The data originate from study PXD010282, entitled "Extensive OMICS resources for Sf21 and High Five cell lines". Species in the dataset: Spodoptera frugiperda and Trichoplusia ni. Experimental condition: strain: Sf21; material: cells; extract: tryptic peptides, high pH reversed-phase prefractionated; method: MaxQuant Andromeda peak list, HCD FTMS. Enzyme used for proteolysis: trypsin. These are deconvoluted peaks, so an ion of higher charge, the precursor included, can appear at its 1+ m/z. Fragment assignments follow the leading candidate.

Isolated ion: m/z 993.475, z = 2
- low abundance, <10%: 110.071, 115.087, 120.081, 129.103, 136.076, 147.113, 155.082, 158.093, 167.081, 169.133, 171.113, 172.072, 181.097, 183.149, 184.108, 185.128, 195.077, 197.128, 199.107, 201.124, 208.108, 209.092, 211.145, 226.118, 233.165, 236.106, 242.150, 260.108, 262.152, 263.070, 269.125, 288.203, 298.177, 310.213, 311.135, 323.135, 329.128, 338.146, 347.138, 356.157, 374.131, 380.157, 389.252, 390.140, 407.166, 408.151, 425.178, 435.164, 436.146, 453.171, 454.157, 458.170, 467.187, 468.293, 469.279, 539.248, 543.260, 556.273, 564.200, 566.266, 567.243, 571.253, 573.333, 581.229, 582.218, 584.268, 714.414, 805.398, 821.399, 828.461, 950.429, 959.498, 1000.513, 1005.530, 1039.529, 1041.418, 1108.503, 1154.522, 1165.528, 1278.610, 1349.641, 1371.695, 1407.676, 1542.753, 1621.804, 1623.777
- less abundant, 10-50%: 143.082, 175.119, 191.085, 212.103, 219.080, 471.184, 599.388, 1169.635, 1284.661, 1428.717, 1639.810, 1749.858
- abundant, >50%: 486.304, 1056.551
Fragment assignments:
158.093 y1-NH3
171.113 int PT-CO
172.072 int NG
175.119 y1
181.097 int PT-H2O
183.149 int LP-CO
184.108 int PN-CO
191.085 a2
199.107 int PT
211.145 int LP
212.103 int PN
219.080 b2
226.118 int QP
260.108 int MQ
269.125 int PNG
288.203 y2
329.128 b3-H2O
347.138 b3
356.157 int PNGS
374.131 int NGSD
389.252 y3
458.170 int PMND
468.293 y4-H2O
469.279 y4-NH3
471.184 int PNGSD
486.304 y4
571.253 int PMNDI
584.268 int PNGSDL
599.388 y5
714.414 y6
828.461 y7
959.498 y8
1039.529 y9-NH3
1056.551 y9
1169.635 y10
1284.661 y11
1371.695 y12
1428.717 y13
1542.753 y14
1621.804 y15-H2O
1639.810 y15
1749.858 y16-H2O
Candidate: SMQPNGSDLPMNDIPTLR 0.99
Molecular formula: C82H136N24O29S2
Monoisotopic mass: 1984.9346 Da
Bonds covered: 16 of 17
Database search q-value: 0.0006
Stretches of unproven order: S1-M2